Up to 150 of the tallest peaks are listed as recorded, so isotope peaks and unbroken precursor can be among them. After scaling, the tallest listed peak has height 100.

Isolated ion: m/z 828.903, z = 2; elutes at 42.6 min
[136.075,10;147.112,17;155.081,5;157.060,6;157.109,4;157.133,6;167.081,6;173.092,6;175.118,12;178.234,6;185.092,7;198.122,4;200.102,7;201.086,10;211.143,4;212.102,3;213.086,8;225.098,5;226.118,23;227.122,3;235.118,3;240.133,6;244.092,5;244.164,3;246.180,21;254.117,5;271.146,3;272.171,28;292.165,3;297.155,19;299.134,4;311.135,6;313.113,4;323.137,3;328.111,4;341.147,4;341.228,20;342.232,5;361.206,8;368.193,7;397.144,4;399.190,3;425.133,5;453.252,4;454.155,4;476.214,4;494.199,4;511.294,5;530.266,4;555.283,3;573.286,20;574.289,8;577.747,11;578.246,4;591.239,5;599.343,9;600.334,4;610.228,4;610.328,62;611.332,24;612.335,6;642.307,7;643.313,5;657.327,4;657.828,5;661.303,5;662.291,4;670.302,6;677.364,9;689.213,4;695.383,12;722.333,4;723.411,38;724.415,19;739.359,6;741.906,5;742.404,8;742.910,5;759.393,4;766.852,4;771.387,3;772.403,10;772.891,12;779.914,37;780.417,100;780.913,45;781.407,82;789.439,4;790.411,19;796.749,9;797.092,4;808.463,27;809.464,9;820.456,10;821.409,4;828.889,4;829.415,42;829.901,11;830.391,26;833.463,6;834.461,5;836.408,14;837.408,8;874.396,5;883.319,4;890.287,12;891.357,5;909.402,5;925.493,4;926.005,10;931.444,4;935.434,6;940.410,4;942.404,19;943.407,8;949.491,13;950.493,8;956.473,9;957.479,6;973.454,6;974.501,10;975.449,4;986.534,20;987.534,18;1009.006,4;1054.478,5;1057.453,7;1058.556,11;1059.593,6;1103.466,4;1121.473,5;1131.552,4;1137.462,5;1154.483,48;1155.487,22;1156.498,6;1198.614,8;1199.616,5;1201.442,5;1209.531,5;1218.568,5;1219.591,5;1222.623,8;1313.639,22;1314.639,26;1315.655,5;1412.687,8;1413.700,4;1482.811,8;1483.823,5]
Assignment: ALRPGDLPPS[+79.9663]PDDVK [0.99]
Modified residues: phosphorylation on S10
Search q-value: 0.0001
Protein: Tripartite motif-containing protein 3 (Trim3, Q9R1R2)
Taxon: Mus musculus
Residues the ladder does not order: A1-R3, P4-D6, P8-S10, P11-D12
Fragment ions:
147.11: y(1)
246.18: y(2)
361.21: y(3)
573.29: y(5)
341.23: b(3)
610.33: b(6)
723.41: b(7)
642.31: y(6)-H3PO4
739.36: y(7)-H3PO4
836.41: y(8)-H3PO4
949.49: y(9)-H3PO4
986.53: b(10)-H3PO4
1198.61: b(12)-H3PO4
1313.64: b(13)-H3PO4
657.33: b(13)-H3PO4++
157.13: a(2)
779.91: parent-H3PO4++
328.11: internal PDD
689.21: internal PPS[+79.9663]PDD
342.23: b(3) isotope
574.29: y(5) isotope
611.33: b(6) isotope
612.34: b(6) 2nd isotope
643.31: y(6)-H3PO4 isotope
657.83: b(13)-H3PO4++ isotope
724.42: b(7) isotope
837.41: y(8)-H3PO4 isotope
950.49: y(9)-H3PO4 isotope
987.53: b(10)-H3PO4 isotope
1199.62: b(12)-H3PO4 isotope
1314.64: b(13)-H3PO4 isotope

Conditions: The biological material was derived from Mus musculus. Conditions of this sample: strain: C57; material: sensorimotor cortex homogenate; treatment: monomeric alpha-synuclein (control); time: 3 months post-injection; extract: phosphopeptide enrichment (PolyMAC). Cleaved with trypsin. The measurements used Orbitrap Fusion Lumos as the mass spectrometer and HCD for fragmentation.